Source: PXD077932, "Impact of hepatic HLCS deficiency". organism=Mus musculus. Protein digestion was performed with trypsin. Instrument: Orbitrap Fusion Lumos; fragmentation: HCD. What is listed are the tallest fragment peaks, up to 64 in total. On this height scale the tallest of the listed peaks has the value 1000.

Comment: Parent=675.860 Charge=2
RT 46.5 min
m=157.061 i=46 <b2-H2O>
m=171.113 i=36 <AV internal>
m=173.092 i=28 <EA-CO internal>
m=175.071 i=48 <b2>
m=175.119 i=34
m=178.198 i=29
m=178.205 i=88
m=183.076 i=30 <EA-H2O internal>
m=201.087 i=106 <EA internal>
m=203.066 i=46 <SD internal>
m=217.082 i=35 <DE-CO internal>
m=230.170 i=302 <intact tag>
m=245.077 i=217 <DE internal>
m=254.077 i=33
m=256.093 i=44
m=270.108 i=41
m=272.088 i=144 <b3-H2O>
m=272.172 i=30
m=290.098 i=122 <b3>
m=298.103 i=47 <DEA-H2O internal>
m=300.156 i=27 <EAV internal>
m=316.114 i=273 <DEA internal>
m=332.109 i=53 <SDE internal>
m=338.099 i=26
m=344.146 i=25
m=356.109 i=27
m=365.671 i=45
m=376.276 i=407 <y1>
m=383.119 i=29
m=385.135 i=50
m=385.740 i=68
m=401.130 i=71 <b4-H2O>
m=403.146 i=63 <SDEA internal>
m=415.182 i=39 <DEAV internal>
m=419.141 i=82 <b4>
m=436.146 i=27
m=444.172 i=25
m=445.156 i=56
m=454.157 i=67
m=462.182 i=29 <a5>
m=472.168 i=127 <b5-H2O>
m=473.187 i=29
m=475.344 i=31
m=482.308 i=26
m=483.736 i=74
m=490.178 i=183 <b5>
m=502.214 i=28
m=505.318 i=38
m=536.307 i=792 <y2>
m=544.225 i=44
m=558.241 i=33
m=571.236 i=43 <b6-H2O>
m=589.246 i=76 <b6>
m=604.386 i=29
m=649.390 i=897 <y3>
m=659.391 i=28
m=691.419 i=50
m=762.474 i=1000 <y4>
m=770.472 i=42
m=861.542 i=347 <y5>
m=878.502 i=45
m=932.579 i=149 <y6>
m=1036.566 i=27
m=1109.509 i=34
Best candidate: SSDEAVILC[Carbamidomethyl]K[TMT6plex]
Estimated probability: 99%
Other candidates: n/a
Matched intensity: 82%
Bonds covered: 8 of 9
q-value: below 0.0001
Residues the ladder does not order: none